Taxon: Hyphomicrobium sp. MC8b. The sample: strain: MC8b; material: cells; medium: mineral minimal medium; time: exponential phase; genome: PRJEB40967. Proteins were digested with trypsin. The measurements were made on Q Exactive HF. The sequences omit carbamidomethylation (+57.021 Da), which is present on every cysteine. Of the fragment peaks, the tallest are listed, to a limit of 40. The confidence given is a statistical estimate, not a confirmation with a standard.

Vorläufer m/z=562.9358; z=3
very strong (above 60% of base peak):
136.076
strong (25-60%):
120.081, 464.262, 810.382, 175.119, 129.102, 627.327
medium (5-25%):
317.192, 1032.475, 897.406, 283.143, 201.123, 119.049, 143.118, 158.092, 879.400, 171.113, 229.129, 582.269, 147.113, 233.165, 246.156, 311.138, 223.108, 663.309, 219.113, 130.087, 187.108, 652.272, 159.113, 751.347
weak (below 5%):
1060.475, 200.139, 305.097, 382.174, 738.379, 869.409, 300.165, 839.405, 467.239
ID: FYRDLDSYYFAAR, 0.99
PTMs: none; Theoretical neutral mass: 1685.7838 Da; Error: +1.0 ppm; Explained intensity: 75%; Bonds covered: 10 of 12; From protein: 2-polyprenylphenol 6-hydroxylase (HYPDE_41813, N0B8V4); Observed mass: 1685.786 Da; Residues the ladder does not order: F1-Y2, L5-D6
Assignments:
136.076 → imm Y
120.081 → imm F
464.262 → y4
810.382 → b6
175.119 → y1
627.327 → y5
317.192 → y3
1032.475 → a8
897.406 → b7
283.143 → a2
158.092 → y1-NH3
879.400 → b7-H2O
229.129 → y2-NH3
582.269 → b4
246.156 → y2
311.138 → b2
219.113 → internal FA
1060.475 → b8
382.174 → internal YFA
869.409 → a7
300.165 → y3-NH3
467.239 → b3